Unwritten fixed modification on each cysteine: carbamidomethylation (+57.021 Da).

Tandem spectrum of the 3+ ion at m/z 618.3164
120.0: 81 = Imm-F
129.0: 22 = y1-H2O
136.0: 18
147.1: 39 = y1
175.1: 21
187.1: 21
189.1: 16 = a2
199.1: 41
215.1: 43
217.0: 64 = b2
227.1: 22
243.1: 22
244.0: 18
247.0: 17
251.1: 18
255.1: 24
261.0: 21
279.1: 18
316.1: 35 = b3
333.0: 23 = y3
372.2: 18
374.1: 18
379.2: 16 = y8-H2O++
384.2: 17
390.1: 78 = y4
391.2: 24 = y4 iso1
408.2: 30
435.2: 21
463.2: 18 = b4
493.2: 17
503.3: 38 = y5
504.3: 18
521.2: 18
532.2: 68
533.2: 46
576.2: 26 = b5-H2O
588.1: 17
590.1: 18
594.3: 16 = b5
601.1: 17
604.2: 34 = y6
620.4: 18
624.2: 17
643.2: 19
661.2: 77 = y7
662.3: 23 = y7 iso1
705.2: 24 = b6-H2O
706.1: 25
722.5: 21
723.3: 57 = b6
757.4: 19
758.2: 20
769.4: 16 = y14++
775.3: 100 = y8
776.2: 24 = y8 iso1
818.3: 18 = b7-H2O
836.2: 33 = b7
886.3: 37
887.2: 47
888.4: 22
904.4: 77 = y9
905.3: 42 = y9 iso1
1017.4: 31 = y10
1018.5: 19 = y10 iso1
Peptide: TDVFMELLENGTIGSVK [0.99]
PTMs: none | Error: -0.8 ppm | Bond coverage: 14 of 16 | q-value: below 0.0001 | From protein: Serrate RNA effector molecule homolog (Ars2, Q9V9K7) | Location: 227-243 | Measured neutral mass: 1851.927 Da | Residues whose order the peaks leave open: T1-D2, S15-V16

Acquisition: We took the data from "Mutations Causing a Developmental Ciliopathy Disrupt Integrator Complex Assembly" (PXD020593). Species in the dataset: Drosophila melanogaster and Homo sapiens. Sample conditions: strain: S2. The digest was prepared with trypsin. Instrument for these spectra: Orbitrap Fusion. Expect fragment mass errors of up to 0.5 m/z.